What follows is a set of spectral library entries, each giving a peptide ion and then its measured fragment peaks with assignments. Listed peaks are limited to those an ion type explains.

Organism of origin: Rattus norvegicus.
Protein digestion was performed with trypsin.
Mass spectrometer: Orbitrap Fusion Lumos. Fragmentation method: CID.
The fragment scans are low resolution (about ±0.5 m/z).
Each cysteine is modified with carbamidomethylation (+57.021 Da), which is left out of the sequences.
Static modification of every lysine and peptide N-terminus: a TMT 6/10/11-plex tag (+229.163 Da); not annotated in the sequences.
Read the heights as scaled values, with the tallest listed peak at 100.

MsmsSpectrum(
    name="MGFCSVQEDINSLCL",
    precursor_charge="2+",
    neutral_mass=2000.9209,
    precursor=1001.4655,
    mz=[292.22, 405.24, 492.21, 565.27, 588.27, 606.32, 719.30, 725.38, 812.53, 834.43, 911.46, 946.59, 963.50, 992.50, 1039.58, 1040.59, 1091.53, 1092.52, 1168.62, 1169.57, 1277.67, 1283.66, 1396.74, 1397.69, 1437.67, 1510.79, 1511.80, 1597.82, 1598.79, 1692.95, 1710.89, 1711.91],
    intensity=[17, 5, 7, 4, 5, 20, 6, 7, 5, 14, 61, 4, 15, 6, 26, 5, 42, 5, 42, 5, 6, 15, 76, 11, 4, 24, 5, 14, 5, 6, 100, 20],
    assignment=["y2", "y3", "y4", "b3", "y5-H2O", "y5", "y6", "b4", "b5", "y7", "b6", "y8-NH3", "y8", "parent-H2O^2", "b7", "b7 iso1", "y9", "y9 iso1", "b8", "b8 iso1", "y11", "b9", "b10", "b10 iso1", "y12", "b11", "b11 iso1", "b12", "b12 iso1", "b13-H2O", "b13", "b13 iso1"]
)
How sure: very strong, 99%